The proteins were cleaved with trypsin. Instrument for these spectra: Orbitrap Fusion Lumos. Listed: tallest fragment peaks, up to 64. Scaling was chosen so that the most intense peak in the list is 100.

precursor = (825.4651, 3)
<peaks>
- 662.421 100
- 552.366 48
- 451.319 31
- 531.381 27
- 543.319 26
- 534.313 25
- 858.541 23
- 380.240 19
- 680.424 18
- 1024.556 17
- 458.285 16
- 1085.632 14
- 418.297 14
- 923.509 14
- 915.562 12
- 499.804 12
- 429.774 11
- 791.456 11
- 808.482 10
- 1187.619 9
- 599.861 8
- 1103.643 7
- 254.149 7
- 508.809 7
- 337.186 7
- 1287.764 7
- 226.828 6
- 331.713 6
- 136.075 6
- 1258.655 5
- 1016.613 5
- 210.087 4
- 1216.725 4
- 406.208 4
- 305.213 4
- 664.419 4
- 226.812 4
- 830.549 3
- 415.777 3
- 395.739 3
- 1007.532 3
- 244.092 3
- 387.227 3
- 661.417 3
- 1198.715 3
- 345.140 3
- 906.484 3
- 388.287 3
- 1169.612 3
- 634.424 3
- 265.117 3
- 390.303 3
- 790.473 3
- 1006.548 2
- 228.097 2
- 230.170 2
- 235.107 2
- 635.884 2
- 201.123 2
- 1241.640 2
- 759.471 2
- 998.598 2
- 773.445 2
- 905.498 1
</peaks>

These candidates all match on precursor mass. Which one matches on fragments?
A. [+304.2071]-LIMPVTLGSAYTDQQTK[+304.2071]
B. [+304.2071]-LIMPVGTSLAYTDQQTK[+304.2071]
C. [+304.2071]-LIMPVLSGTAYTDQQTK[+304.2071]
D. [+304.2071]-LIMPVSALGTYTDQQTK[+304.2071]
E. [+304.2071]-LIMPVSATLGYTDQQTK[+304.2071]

[+304.2071]-LIMPVGTSLAYTDQQTK[+304.2071], option B.

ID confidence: 99%
Fragment assignments: 451.319 [y1] | 552.366 [y2] | 680.424 [y3] | 808.482 [y4] | 923.509 [y5] | 1024.556 [y6] | 1187.619 [y7] | 1258.655 [y8] | 418.297 [b1] | 531.381 [b2] | 662.421 [b3] | 759.471 [b4] | 858.541 [b5] | 915.562 [b6] | 1016.613 [b7] | 1103.643 [b8] | 1216.725 [b9] | 1287.764 [b10] | 331.713 [y3-H2O++] | 790.473 [y4-H2O] | 791.456 [y4-NH3] | 395.739 [y4-H2O++] | 905.498 [y5-H2O] | 906.484 [y5-NH3] | 1006.548 [y6-H2O] | 1007.532 [y6-NH3] | 1169.612 [y7-H2O] | 1241.640 [y8-NH3] | 998.598 [b7-H2O] | 1085.632 [b8-H2O] | 1198.715 [b9-H2O] | 390.303 [a1] | 634.424 [a3] | 830.549 [a5] | 201.123 [SL internal] | 235.107 [AY internal] | 244.092 [DQ internal] | 254.149 [PVG internal] | 265.117 [YT internal] | 345.140 [TDQ internal] | 136.075 [Imm-Y] | 305.213 [intact tag]